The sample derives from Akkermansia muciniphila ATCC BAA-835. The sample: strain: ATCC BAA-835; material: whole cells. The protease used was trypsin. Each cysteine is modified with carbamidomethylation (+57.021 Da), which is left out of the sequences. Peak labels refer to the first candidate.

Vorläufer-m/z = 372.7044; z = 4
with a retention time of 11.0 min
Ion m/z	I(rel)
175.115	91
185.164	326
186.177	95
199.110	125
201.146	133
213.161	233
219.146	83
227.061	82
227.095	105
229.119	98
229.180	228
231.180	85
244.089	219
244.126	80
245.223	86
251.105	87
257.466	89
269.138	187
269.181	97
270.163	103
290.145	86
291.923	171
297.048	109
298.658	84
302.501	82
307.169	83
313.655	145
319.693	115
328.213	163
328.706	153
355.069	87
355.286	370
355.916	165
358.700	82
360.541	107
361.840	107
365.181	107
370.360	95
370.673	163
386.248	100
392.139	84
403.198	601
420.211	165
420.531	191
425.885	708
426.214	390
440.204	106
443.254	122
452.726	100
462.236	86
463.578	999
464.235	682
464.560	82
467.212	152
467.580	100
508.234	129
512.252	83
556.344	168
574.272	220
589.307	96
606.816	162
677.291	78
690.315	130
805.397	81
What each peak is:
290.145 y4++
805.397 y6
403.198 y6++
269.138 y6+++
452.726 y7++
574.272 y9++
425.885 y10+++
463.578 y11+++
213.161 b2
690.315 y5-H2O
185.164 a2
Putative IDs:
#1 VLKDQVPEEM[+15.9949]RK [90%]
Modifications: oxidation on M10
Molecular formula: C63H110N18O21S
Precursor error: +4.8 ppm
Taxon: Akkermansia muciniphila
Neutral mass: 1486.788 Da